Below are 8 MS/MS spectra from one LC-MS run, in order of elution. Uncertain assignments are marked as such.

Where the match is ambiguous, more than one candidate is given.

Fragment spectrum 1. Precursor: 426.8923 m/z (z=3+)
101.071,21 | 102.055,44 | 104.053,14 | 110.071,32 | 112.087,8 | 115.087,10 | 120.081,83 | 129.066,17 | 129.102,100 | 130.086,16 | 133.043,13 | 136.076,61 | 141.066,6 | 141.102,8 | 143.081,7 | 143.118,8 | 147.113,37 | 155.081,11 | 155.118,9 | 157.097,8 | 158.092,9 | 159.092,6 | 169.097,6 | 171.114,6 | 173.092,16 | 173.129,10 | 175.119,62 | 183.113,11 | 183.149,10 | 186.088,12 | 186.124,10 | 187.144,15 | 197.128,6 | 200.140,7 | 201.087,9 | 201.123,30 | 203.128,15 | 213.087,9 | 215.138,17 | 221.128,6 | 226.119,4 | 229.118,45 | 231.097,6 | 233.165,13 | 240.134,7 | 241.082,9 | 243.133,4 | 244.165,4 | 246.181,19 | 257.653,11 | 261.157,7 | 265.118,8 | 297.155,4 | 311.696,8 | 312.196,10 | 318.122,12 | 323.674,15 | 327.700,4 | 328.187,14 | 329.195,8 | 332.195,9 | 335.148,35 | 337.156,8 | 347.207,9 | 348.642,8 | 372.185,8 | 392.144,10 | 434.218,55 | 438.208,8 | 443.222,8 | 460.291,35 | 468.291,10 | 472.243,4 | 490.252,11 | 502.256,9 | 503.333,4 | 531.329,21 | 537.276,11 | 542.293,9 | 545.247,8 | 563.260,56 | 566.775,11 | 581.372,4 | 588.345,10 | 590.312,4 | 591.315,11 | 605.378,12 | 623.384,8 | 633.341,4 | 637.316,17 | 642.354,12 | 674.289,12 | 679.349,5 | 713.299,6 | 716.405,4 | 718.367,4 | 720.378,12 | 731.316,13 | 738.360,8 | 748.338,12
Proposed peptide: KAFLAGQEVC(cam)R
Confidence: very strong
Bonds covered: 9 of 10
Fragment matches: 175.119: y1; 335.148: y2; 434.218: y3; 563.260: y4; 748.338: y6; 200.140: b2; 347.207: b3; 460.291: b4; 531.329: b5; 588.345: b6; 716.405: b7; 158.092: y1-NH3; 318.122: y2-NH3; 545.247: y4-H2O; 674.289: y5-NH3; 337.156: y5-H2O++; 731.316: y6-NH3; 566.775: y10-H2O++; 183.113: b2-NH3; 329.195: b3-H2O; 257.653: b5-NH3++; 503.333: a5; 332.195: internal-AFL; 101.071: imm Q; 102.055: imm E; 112.087: imm R-NH3; 120.081: imm F; 133.043: imm C(cam)

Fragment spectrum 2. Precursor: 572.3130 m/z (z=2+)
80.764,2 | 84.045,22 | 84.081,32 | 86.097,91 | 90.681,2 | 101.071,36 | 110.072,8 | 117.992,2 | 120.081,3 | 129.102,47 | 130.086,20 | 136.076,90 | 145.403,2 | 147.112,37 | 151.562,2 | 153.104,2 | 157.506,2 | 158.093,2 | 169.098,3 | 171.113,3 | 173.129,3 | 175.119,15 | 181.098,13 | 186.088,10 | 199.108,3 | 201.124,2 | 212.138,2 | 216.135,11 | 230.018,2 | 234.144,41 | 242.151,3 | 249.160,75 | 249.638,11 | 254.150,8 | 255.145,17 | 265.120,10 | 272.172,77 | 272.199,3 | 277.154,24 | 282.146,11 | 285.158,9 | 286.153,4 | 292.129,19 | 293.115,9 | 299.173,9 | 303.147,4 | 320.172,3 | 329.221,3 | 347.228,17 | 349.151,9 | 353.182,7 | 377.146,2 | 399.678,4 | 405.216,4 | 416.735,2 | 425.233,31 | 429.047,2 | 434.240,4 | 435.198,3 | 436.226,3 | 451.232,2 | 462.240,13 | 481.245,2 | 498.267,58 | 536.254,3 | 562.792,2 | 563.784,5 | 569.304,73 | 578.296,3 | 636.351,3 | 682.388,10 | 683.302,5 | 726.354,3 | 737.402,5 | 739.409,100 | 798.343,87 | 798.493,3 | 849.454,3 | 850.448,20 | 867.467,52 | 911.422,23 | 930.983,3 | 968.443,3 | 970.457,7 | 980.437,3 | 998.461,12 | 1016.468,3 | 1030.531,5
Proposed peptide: IYQGIAPEPR
Confidence: very strong
Bonds covered: 8 of 9
Fragment matches: 175.119: y1; 272.172: y2; 498.267: y4; 569.304: y5; 285.158: y5++; 682.388: y6; 739.409: y7; 867.467: y8; 434.240: y8++; 1030.531: y9; 277.154: b2; 405.216: b3; 158.093: y1-NH3; 255.145: y2-NH3; 481.245: y4-NH3; 849.454: y8-H2O; 850.448: y8-NH3; 425.233: y8-H2O++; 249.160: a2; 169.098: internal-AP; 171.113: internal-GI; 186.088: internal-QG; 242.151: internal-GIA; 292.129: internal-YQ; 299.173: internal-QGI; 349.151: internal-YQG; 84.045: imm E-H2O; 86.097: imm L/I; 101.071: imm Q; 136.076: imm Y
Likely co-fragmented peptide: YRDTFDLSK (2+), giving 147.112: y1; 234.144: y2; 320.172: b2; 347.228: y3; 435.198: b3; 798.343: b6; 911.422: b7; 998.461: b8

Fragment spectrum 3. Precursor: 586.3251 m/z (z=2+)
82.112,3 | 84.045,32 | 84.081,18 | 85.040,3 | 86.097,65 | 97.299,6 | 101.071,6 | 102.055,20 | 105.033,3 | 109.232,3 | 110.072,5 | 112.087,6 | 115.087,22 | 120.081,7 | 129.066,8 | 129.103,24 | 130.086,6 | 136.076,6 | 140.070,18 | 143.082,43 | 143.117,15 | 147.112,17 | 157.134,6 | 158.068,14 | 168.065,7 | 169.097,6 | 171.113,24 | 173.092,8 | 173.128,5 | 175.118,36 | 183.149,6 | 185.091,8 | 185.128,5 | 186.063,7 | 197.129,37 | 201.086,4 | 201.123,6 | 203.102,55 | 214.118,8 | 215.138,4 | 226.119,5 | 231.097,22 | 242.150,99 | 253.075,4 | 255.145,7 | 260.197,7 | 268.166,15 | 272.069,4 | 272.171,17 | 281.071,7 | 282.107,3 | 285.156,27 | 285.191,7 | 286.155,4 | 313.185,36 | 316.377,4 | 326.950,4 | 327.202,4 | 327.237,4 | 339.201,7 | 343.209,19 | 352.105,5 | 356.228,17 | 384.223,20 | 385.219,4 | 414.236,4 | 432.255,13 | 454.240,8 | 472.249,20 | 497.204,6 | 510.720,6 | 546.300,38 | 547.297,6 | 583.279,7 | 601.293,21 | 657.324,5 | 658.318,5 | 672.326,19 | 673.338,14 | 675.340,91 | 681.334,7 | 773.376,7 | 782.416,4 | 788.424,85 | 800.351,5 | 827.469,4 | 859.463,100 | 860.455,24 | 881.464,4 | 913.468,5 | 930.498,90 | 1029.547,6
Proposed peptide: AAVAAIENGSLR
Confidence: very strong
Bonds covered: 8 of 11
Fragment matches: 175.118: y1; 432.255: y4; 546.300: y5; 675.340: y6; 788.424: y7; 859.463: y8; 930.498: y9; 143.082: b2; 242.150: b3; 313.185: b4; 384.223: b5; 657.324: y6-H2O; 658.318: y6-NH3; 913.468: y9-NH3; 115.087: a2; 285.191: a4; 356.228: a5; 143.117: internal-AV-CO; 157.134: internal-AI-CO; 171.113: internal-AV; 173.128: internal-SL-CO; 185.128: internal-AI; 201.123: internal-SL; 84.045: imm E-H2O; 86.097: imm L/I; 102.055: imm E; 112.087: imm R-NH3

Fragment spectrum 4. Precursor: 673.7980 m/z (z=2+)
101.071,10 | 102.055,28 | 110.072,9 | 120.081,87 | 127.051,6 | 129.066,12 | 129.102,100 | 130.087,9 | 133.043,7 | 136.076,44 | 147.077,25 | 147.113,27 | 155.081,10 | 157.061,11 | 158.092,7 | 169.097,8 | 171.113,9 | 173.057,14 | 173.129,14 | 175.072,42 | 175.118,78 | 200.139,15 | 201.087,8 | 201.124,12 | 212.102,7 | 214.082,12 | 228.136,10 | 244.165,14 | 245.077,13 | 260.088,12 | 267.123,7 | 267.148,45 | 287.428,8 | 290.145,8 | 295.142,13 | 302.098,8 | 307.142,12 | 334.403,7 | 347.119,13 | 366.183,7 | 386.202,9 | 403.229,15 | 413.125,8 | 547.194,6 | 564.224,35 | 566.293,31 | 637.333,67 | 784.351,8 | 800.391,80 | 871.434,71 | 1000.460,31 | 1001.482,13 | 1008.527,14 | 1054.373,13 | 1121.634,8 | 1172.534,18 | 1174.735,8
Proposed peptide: SSGDEAYAYLDR
Confidence: very strong
Bonds covered: 9 of 11
Fragment matches: 175.118: y1; 290.145: y2; 403.229: y3; 566.293: y4; 637.333: y5; 800.391: y6; 871.434: y7; 1000.460: y8; 1172.534: y10; 175.072: b2; 347.119: b4; 547.194: b6; 158.092: y1-NH3; 386.202: y3-NH3; 157.061: b2-H2O; 214.082: b3-H2O; 147.077: a2; 173.057: internal-GD; 201.087: internal-EA; 245.077: internal-DE; 260.088: internal-SGD; 302.098: internal-GDE; 102.055: imm E; 136.076: imm Y

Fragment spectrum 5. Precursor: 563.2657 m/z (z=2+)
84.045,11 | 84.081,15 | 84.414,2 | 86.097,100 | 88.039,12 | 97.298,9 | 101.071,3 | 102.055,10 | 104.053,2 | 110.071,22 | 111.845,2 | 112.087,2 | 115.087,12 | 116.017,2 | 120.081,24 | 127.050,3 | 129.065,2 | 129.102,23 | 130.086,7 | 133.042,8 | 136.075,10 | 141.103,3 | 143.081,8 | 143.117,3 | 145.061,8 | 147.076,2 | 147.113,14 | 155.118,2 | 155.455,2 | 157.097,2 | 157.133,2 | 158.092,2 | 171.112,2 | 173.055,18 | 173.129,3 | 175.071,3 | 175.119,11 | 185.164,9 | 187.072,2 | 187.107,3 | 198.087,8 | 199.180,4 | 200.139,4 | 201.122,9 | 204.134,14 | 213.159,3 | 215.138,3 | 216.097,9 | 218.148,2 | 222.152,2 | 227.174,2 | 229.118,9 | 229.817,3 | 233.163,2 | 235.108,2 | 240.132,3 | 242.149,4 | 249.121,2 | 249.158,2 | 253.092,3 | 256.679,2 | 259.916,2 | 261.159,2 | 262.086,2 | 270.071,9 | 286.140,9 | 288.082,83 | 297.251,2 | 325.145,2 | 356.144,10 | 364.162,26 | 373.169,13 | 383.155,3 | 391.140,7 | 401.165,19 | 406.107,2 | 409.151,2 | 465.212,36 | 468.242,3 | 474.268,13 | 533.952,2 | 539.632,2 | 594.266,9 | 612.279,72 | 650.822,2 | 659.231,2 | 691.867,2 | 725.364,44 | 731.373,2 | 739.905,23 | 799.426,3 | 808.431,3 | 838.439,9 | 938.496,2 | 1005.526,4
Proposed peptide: DGDLLFTC(cam)GK
Confidence: very strong
Bonds covered: 8 of 9
Fragment matches: 147.113: y1; 204.134: y2; 364.162: y3; 465.212: y4; 612.279: y5; 725.364: y6; 838.439: y7; 173.055: b2; 288.082: b3; 401.165: b4; 129.102: y1-H2O; 130.086: y1-NH3; 187.107: y2-NH3; 594.266: y5-H2O; 468.242: y8-H2O++; 270.071: b3-H2O; 383.155: b4-H2O; 88.039: a1; 145.061: a2; 373.169: a4; 199.180: internal-LL-CO; 201.122: internal-DL-CO; 227.174: internal-LL; 229.118: internal-DL; 233.163: internal-LF-CO; 249.121: internal-FT; 261.159: internal-LF; 262.086: internal-TC(cam); 286.140: internal-GDL; 391.140: internal-FTC(cam)-H2O; 409.151: internal-FTC(cam); 84.081: imm K-NH3; 86.097: imm L/I; 120.081: imm F; 133.042: imm C(cam)

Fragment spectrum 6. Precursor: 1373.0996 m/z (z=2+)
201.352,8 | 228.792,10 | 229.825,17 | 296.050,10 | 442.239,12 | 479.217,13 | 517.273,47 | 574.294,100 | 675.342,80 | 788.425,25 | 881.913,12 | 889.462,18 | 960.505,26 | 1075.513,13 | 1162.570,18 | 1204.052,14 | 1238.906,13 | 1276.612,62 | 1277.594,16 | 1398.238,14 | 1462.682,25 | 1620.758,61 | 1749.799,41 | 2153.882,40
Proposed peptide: VSYEIDC(cam)EEGTWNSDATLTGPTGSR
Confidence: very strong
Bonds covered: 13 of 24
Fragment matches: 517.273: y5; 574.294: y6; 675.342: y7; 788.425: y8; 889.462: y9; 960.505: y10; 1162.570: y12; 1276.612: y13; 1462.682: y14; 1620.758: y16; 1749.799: y17; 2153.882: y20; 479.217: b4

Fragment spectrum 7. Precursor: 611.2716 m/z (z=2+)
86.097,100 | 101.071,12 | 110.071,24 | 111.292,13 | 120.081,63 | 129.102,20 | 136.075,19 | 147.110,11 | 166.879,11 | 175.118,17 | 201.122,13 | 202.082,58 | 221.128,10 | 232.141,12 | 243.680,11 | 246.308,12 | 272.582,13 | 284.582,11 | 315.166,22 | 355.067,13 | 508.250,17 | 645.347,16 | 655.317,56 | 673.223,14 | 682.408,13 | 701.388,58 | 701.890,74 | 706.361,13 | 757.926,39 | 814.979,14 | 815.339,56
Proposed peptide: TGTFC(cam)FFEGR
Confidence: very strong
Bonds covered: 4 of 9
Fragment matches: 175.118: y1; 232.141: y2; 508.250: y4; 655.317: y5; 120.081: imm F

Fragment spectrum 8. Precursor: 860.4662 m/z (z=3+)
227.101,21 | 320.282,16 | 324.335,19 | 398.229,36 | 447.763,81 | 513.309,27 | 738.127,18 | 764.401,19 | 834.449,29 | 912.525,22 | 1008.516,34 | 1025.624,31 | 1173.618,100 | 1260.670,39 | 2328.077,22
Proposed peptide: RYPPVVTVLYMSPEIATC(cam)LITR
Confidence: weak
Fragment matches: 834.449: y7; 1173.618: y10; 1260.670: y11; 912.525: b8; 1025.624: b9; 513.309: b9++; 398.229: b7-H2O++; 447.763: b8-H2O++; 227.101: internal-PE

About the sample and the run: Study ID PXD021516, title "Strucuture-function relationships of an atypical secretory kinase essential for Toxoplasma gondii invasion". Material from Toxoplasma gondii GT1 was analysed. Proteins were subjected to digestion with trypsin. Which instrument? Q Exactive Plus.